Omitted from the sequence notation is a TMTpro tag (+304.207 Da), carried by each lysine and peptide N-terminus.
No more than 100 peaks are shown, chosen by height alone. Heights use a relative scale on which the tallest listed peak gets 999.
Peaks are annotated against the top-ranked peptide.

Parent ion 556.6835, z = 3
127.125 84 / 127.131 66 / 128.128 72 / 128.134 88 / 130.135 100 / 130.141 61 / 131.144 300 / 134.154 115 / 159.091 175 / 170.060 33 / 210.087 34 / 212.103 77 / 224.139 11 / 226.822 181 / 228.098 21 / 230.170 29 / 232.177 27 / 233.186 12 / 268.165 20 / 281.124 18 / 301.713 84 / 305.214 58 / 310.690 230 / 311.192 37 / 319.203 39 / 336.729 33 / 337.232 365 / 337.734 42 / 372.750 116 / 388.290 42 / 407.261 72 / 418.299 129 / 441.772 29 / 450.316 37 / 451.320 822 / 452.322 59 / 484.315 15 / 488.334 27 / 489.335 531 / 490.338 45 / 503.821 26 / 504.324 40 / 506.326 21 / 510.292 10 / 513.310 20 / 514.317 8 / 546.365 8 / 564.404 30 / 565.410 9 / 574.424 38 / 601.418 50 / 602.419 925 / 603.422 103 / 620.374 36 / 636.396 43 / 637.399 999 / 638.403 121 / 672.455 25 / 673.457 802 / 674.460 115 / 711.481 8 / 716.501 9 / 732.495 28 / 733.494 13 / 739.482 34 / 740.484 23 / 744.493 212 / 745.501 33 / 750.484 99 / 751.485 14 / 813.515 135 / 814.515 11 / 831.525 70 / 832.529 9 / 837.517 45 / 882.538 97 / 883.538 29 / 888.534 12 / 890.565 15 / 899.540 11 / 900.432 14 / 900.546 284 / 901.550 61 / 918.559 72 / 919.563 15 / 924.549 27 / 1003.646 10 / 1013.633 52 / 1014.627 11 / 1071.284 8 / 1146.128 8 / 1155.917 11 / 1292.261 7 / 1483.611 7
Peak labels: 451.320 y_1 +K, 637.399 y_2 +W, 319.203 y_2^2, 750.484 y_3 +L, 837.517 y_4 +S, 924.549 y_5 +S, 418.299 b_1 +L, 489.335 b_2 +A, 602.419 b_3 +I, 673.457 b_4 +A, 744.493 b_5 +A, 831.525 b_6 +S, 918.559 b_7 +S, 620.374 y_2-NH3, 310.690 y_2-NH3^2, 813.515 b_6-H2O, 900.546 b_7-H2O, 1013.633 b_8-H2O, 574.424 a_3, 716.501 a_5, 890.565 a_7, 159.091 immonium W, 305.214 tag ion, 127.125 reporter, 127.131 reporter, 128.128 reporter, 128.134 reporter, 130.135 reporter, 130.141 reporter, 131.144 reporter, 134.154 reporter, 311.192 y_2-NH3^2 13C, 452.322 y_1 13C, 490.338 b_2 13C, 603.422 b_3 13C, 638.403 y_2 13C, 674.460 b_4 13C, 745.501 b_5 13C, 751.485 y_3 13C, 814.515 b_6-H2O 13C, 832.529 b_6 13C, 901.550 b_7-H2O 13C, 919.563 b_7 13C
Peptide: LAIAASSLWK
Assignment confidence: 0.99
Modifications: only the fixed ones; Formula: C66[13C]14H132N14[15N]4O19; Monoisotopic mass: 1667.0267 Da; Error: +1.2 ppm; Share of listed intensity explained: 79%; Backbone bonds with an ion: 9 of 9; Neutral mass: 1667.029 Da; Order not shown by the fragments: none

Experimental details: Protease: trypsin. The mass spectrometer was Orbitrap Fusion Lumos.